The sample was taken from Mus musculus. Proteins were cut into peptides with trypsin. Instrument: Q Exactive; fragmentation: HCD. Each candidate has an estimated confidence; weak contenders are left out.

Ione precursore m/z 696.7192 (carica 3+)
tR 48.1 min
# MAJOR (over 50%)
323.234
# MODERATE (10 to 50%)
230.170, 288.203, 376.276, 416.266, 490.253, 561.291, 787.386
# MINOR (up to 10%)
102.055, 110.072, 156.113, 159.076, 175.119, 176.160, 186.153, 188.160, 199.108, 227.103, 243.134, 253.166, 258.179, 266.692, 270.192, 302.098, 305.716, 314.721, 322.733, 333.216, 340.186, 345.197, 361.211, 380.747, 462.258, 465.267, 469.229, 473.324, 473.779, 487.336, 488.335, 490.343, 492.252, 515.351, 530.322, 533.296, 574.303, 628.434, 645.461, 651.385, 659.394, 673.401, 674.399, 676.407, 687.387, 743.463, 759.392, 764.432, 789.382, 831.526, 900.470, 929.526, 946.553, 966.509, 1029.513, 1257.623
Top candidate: [TMT6plex]-MEAPEIELDADLRK[TMT6plex]
Reliability: confident
Modifications: a TMT 6/10/11-plex tag on the N-terminus and a TMT 6/10/11-plex tag on K14
Monoisotopic mass: 2087.1338 Da
Error: +0.9 ppm
Protein match: Titin (Ttn, A2ASS6)
Position in protein: 26891-26904
Fragment ions: 376.276 y1; 266.692 y2++; 645.461 y3; 323.234 y3++; 380.747 y4++; 831.526 y5; 416.266 y5++; 946.553 y6; 473.779 y6++; 530.322 y7++; 651.385 y9++; 764.432 y11++; 361.211 b1; 490.253 b2; 561.291 b3; 787.386 b5; 900.470 b6; 1029.513 b7; 1257.623 b9; 515.351 y2-NH3; 258.179 y2-NH3++; 628.434 y3-NH3; 314.721 y3-NH3++; 743.463 y4-NH3; 929.526 y6-NH3; 465.267 y6-NH3++; 333.216 a1; 462.258 a2; 533.296 a3; 759.392 a5; 199.108 internal-PE-CO; 227.103 internal-PE; 243.134 internal-EI; 270.192 internal-LR; 302.098 internal-DAD; 340.186 internal-PEI; 469.229 internal-PEIE; 102.055 E immonium; 230.170 tag ion